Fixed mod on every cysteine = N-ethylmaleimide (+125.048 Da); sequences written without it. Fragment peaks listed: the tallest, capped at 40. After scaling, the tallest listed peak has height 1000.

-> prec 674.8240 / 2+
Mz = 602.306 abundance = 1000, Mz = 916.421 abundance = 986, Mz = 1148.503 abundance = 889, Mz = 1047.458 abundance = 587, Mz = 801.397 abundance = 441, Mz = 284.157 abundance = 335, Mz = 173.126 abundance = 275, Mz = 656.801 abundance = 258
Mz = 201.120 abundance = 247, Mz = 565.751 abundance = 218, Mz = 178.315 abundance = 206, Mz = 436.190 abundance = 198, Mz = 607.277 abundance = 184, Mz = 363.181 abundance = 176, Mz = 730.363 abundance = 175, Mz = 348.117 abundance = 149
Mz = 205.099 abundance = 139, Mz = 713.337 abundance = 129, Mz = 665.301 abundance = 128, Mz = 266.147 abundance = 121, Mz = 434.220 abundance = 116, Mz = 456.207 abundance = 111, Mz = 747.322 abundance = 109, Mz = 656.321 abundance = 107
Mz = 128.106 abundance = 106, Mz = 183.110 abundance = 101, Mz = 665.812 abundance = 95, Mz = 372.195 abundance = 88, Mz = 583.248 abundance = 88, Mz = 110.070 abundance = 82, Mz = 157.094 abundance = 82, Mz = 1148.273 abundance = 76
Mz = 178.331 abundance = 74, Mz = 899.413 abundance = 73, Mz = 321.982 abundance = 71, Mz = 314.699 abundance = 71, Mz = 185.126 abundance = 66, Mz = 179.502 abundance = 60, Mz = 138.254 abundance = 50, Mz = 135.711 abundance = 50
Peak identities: 173.126 = a2, 183.110 = b2-18, 201.120 = b2, 284.157 = b3-18, 348.117 = internal TMD, 363.181 = y3, 434.220 = y4, 565.751 = y11-18^2, 602.306 = y6, 665.812 = precursor-18^2, 713.337 = y7-17, 730.363 = y7, 747.322 = b7, 801.397 = y8, 916.421 = y9, 1047.458 = y10, 1148.503 = y11
First choice: VTTMDAQPAATDK (confidence 99%)
Modifications: none
Elemental formula: C55H93N15O22S
Error: -0.4 ppm
Bond coverage: 8 of 12
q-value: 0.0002
Order taken from the database: V1-T2, P8-A9, T11-K13

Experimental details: The study's record names Yarrowia lipolytica and Rhodotorula toruloides. The sample: strain: IFO0880; material: cells; method: label-free data-dependent acquisition, Orbitrap Fusion Lumos. Protein digestion was performed with trypsin. The fragments were produced by HCD.